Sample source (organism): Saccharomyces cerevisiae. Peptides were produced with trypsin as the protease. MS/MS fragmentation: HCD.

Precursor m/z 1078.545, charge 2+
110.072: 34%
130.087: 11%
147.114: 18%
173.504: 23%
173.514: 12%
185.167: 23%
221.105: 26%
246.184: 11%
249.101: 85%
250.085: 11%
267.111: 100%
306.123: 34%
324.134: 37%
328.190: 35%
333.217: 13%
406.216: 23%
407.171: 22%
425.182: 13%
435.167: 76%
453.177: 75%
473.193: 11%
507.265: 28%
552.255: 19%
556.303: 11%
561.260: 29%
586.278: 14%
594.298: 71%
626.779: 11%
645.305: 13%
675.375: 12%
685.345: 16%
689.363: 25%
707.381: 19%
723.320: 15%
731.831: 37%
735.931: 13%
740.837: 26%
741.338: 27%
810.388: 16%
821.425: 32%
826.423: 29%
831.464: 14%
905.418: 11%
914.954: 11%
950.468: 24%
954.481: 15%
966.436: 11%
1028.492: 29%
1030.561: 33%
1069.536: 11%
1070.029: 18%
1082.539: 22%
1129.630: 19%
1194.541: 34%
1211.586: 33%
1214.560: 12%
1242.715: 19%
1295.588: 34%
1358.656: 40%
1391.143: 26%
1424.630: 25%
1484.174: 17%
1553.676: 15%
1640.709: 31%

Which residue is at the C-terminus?
It is lysine (K).

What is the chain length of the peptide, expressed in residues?
It has 18 residues.

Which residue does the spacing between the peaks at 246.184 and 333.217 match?
The residue matching the gap of 87.033 is serine (S), residue mass 87.032.

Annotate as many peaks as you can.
{"147.114": "y1", "246.184": "y2", "333.217": "y3", "689.363": "y6", "826.423": "y7", "954.481": "y8", "1082.539": "y9", "1211.586": "y10", "1358.656": "y11", "914.954": "y15(2+)", "328.190": "b3", "556.303": "b5", "685.345": "b6", "130.087": "y1-NH3", "185.167": "a2", "1069.536": "precursor-H2O(2+)", "1070.029": "precursor-NH3(2+)", "473.193": "internal-DLDE", "110.072": "H immonium"}

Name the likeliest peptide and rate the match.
{"LVDLDELFEQQHNNQSVK": "99%"}

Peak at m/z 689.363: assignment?
m/z 689.363 is due to y6, that is, the last 6 residues (NNQSVK), charge 1+.

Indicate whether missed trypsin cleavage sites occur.
No, none.

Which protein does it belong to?
Pentafunctional AROM polypeptide (ARO1, P08566), residues 916 to 933.